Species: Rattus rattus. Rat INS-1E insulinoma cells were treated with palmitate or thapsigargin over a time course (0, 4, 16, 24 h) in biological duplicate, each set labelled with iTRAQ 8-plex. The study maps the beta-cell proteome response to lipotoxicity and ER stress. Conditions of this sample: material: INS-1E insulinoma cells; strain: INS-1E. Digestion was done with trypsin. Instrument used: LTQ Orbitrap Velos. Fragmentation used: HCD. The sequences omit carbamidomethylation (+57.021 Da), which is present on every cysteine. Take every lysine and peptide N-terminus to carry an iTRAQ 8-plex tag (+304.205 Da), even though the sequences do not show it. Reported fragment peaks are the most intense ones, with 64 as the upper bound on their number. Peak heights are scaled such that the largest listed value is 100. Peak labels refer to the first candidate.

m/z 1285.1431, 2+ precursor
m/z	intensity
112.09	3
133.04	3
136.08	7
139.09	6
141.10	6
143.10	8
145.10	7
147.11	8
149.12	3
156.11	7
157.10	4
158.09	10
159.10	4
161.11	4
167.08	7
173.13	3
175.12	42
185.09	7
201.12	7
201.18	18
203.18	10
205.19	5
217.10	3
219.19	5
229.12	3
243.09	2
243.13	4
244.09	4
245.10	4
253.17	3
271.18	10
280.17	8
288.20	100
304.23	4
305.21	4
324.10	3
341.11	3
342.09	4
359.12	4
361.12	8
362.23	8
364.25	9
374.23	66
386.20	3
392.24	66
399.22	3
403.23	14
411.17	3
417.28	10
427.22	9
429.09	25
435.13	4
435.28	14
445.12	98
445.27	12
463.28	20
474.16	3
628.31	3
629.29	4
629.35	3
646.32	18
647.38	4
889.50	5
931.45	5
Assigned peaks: 175.12 is y1 +R; 288.20 is y2 +L; 403.23 is y3 +D; 646.32 is y5 +QD; 931.45 is y8 +GLD; 392.24 is b1 +S; 463.28 is b2 +A; 889.50 is b6; 158.09 is y1-NH3; 271.18 is y2-NH3; 386.20 is y3-NH3; 628.31 is y5-H2O; 629.29 is y5-NH3; 445.27 is b2-H2O; 364.25 is a1; 435.28 is a2; 157.10 is PS-CO internal; 167.08 is PS-H2O internal; 173.13 is SL-CO internal; 185.09 is PS internal; 201.12 is SL internal; 229.12 is LD internal; 243.13 is LE internal; 244.09 is DQ internal; 324.10 is YC internal; 359.12 is DQD internal; 361.12 is CAE internal; 399.22 is LGLD internal; 427.22 is PSLE internal; 112.09 is imm R-NH3; 133.04 is imm C(cam); 136.08 is imm Y; 305.21 is tag ion
First choice: SAPSLEYCAELLGLDQDDLR (prob. 90%)
Mods: only the fixed ones
Chemical formula: C103[13C]7H177N28[15N]O39S
Theoretical neutral mass: 2568.2684 Da
Precursor error: +1.2 ppm
Bond coverage: 8 of 19
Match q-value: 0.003
Precursor neutral mass: 2568.272 Da
Order taken from the database: P3-E6, Y7-L12, G13-D15, Q16-D17